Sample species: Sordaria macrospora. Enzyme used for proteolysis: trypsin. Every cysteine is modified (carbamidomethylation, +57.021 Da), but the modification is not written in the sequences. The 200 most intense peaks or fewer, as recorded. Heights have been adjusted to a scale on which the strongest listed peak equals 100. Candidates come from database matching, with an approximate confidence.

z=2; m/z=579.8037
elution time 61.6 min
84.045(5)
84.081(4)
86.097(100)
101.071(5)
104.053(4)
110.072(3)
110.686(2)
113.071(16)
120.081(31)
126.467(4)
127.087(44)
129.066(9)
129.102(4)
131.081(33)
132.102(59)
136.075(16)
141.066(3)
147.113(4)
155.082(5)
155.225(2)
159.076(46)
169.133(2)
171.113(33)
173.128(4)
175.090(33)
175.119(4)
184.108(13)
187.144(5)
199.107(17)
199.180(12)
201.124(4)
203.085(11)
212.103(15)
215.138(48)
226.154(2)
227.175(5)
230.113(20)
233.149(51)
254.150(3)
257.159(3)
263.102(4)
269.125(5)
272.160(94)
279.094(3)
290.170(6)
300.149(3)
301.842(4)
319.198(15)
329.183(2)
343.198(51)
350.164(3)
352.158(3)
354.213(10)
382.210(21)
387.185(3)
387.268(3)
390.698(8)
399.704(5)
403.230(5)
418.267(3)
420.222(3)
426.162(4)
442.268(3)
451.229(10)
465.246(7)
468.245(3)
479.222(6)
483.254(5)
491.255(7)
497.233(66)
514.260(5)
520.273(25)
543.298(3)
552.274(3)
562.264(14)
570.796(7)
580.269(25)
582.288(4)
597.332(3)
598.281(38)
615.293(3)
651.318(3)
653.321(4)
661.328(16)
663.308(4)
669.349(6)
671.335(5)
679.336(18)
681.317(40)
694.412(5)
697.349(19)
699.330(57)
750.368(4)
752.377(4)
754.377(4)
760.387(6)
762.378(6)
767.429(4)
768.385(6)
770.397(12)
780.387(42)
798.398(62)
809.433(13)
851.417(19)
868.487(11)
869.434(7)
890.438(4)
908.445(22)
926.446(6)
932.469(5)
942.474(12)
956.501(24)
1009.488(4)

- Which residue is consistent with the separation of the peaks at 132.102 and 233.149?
  It works out to 101.047, which fits threonine (T) (residue mass 101.048).

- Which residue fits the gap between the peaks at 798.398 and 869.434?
  Between the peaks lies a gap of 71.036, matching alanine (A), for which the residue mass is 71.037.

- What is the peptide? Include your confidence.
  TPGGGLDTVAGTL - 0.98

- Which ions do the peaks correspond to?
  86.097 = immonium L/I | 272.160 = y3-H2O | 497.233 = int(PGGGLD) | 798.398 = b9 | 132.102 = y1 | 699.330 = b8 | 233.149 = y2 | 343.198 = y4-H2O | 215.138 = y2-H2O | 159.076 = int(GT) | 127.087 = int(PG-CO) | 780.387 = b9-H2O | 681.317 = b8-H2O | 598.281 = b7 | 131.081 = int(GT-CO) | 171.113 = a2 | 908.445 = b11-H2O | 382.210 = int(PGGGL) | 230.113 = int(AGT) | 851.417 = b10-H2O | 199.107 = b2 | 212.103 = int(PGG) | 770.397 = a9 | 129.066 = int(AG) | 465.246 = b6-H2O | 570.796 = precursor-H2O^2+ | 869.434 = b10 | 290.170 = y3 | 671.335 = a8 | 483.254 = b6 | 155.082 = int(PG) | 269.125 = int(PGGG) | 101.071 = int(AG-CO) | 1009.488 = b12-H2O | 201.124 = int(TV) | 173.128 = int(TV-CO) | 352.158 = b5-H2O | 442.268 = y5-H2O | 141.066 = int(GT-H2O) | 387.185 = int(GLDT) | 329.183 = int(TVAG)

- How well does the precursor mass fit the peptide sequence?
  Calculated m/z: 579.8037; error: 0.0 ppm.

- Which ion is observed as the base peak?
  You are looking at immonium L/I at m/z 86.097, which corresponds to the immonium ion of leucine or isoleucine.

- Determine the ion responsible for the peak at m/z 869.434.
  Peak at m/z 869.434, assigned b10: the first 10 residues (TPGGGLDTVA), charge 1+.